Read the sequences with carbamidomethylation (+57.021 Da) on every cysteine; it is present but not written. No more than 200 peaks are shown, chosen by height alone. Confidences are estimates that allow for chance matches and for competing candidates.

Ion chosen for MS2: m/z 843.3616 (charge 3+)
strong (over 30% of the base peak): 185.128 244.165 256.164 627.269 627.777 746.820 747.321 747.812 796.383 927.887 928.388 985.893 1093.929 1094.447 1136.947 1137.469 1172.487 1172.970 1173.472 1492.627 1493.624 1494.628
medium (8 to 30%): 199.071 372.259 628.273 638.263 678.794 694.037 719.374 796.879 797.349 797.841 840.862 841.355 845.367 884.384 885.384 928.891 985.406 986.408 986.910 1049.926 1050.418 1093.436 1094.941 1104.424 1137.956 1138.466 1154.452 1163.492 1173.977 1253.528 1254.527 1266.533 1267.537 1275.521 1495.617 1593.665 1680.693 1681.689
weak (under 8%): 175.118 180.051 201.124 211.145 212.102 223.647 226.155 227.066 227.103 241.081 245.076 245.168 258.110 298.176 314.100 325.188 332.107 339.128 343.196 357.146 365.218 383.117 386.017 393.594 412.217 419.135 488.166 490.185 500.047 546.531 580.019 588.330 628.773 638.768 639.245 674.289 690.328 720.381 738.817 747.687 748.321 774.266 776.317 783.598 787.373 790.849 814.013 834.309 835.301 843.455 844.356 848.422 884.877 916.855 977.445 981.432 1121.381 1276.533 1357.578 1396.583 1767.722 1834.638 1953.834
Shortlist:
1. ALASSEN[Deamidated]SSSTPEECEEMSEKPK, probability 99%
Formula: C100H162N26O46S2
Monoisotopic mass: 2527.0578 Da
Mass error: +2.0 ppm
Matched intensity: 53%
Order taken from the database: A1-L2, P12-E13, S19-E20, P22-K23
Annotated peaks: 244.165 is y2, 372.259 is y3, 588.330 is y5, 719.374 is y6, 848.422 is y7, 977.445 is y8, 1137.469 is y9, 1266.533 is y10, 1492.627 is y12, 746.820 is y12++, 1593.665 is y13, 797.349 is y13++, 1680.693 is y14, 840.862 is y14++, 1767.722 is y15, 884.384 is y15++, 927.887 is y16++, 985.406 is y17++, 1049.926 is y18++, 1093.436 is y19++, 1136.947 is y20++, 1172.487 is y21++, 185.128 is b2, 256.164 is b3, 343.196 is b4, 674.289 is b7, 226.155 is y2-H2O, 1163.492 is y21-H2O++, 325.188 is b4-H2O, 412.217 is b5-H2O, 227.066 is internal-EN[Deamidated]-H2O, 227.103 is internal-PE, 245.076 is internal-EN[Deamidated], 314.100 is internal-SEN[Deamidated]-H2O, 332.107 is internal-SEN[Deamidated], 245.168 is y2 iso1, 720.381 is y6 iso1, 747.321 is y12++ iso1, 928.388 is y16++ iso1, 928.891 is y16++ iso2, 1093.929 is y19++ iso1, 1138.466 is y9 iso1, 1267.537 is y10 iso1, 1493.624 is y12 iso1, 1494.628 is y12 iso2, 1681.689 is y14 iso1

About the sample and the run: The sample under study is from Homo sapiens. Sample details: material: peripheral blood mononuclear cell nuclear extract; treatment: none (nuclear proteome); extract: nuclear extract, FASP digest; method: label-free, SAX fractionation; fraction: SAX pH 3. Dissociation method: HCD.